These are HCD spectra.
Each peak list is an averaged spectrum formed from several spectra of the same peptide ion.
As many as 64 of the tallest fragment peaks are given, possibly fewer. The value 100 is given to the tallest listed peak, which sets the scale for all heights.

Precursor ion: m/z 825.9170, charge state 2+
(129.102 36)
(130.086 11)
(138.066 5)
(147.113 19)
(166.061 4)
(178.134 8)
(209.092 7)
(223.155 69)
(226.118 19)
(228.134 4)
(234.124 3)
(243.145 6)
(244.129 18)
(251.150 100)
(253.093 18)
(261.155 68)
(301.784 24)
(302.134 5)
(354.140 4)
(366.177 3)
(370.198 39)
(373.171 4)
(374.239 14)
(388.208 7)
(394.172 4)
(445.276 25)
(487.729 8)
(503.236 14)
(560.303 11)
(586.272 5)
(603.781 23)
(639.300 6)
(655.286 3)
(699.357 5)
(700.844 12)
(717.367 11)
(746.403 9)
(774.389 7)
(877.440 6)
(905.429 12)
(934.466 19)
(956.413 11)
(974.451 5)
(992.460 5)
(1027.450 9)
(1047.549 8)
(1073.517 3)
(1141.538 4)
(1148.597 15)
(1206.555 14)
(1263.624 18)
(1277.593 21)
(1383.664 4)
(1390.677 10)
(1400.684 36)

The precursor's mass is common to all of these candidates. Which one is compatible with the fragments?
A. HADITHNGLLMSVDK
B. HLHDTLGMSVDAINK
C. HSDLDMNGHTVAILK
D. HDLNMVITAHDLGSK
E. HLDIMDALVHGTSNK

Option: B; peptide: HLHDTLGMSVDAINK. Matches among the b and y ions: 1 for A, 25 for B, 1 for C, 3 for D and 7 for E.

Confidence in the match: very high
Peaks accounted for: y1 = 147.11, y2 = 261.16, y3 = 374.24, y4 = 445.28, y5 = 560.30, y7 = 746.40, y8 = 877.44, y9 = 934.47, y10 = 1047.55, y11 = 1148.60, y12 = 1263.62, y13 = 1400.68, y13++ = 700.84, b2 = 251.15, b3 = 388.21, b4 = 503.24, b6 = 717.37, b7 = 774.39, b8 = 905.43, b9 = 992.46, b11 = 1206.56, b11++ = 603.78, b12 = 1277.59, b12++ = 639.30, b13 = 1390.68, y1-H2O = 129.10, y1-NH3 = 130.09, y2-H2O = 243.15, y2-NH3 = 244.13, y13-NH3 = 1383.66, b3-H2O = 370.20, b5-H2O = 586.27, b6-H2O = 699.36, b9-H2O = 974.45, b9-H2O++ = 487.73, b10-H2O = 1073.52, a2 = 223.16, int. IN = 228.13, int. HD = 253.09, int. SVD = 302.13, int. HDT = 354.14, int. LHD = 366.18, int. SVDA = 373.17